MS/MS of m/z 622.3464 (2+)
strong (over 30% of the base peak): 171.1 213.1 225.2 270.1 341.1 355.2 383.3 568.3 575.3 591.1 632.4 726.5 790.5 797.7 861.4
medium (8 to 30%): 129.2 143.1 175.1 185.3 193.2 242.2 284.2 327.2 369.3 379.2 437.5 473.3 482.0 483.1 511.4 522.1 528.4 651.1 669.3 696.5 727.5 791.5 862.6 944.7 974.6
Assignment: AVVLAGTGPVGM[Oxidation]R
Estimated probability: 99%
Modifications: oxidation on M12; Elemental formula: C53H94N16O16S; Error: +2.3 ppm; Matched intensity: 50%; Cleavages seen: 9 of 12; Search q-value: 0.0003; Observed mass: 1242.678 Da
Fragment annotation: 175.1 y1 | 379.2 y3 | 575.3 y5 | 632.4 y6 | 790.5 y8 | 861.4 y9 | 974.6 y10 | 171.1 b2 | 270.1 b3 | 383.3 b4 | 511.4 b6 | 669.3 b8 | 528.4 y11-H2O^2+ | 143.1 a2 | 242.2 a3 | 791.5 y8 isotope | 862.6 y9 isotope

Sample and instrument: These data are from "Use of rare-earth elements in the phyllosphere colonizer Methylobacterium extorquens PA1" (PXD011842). The material is from Methylorubrum extorquens PA1. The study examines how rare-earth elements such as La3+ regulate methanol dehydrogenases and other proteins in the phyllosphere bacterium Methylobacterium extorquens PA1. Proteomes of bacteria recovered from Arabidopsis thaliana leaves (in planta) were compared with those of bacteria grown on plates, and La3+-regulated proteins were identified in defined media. Protease used: trypsin. Setup: Orbitrap Fusion, HCD. The fragment scans are low resolution (about ±0.5 m/z).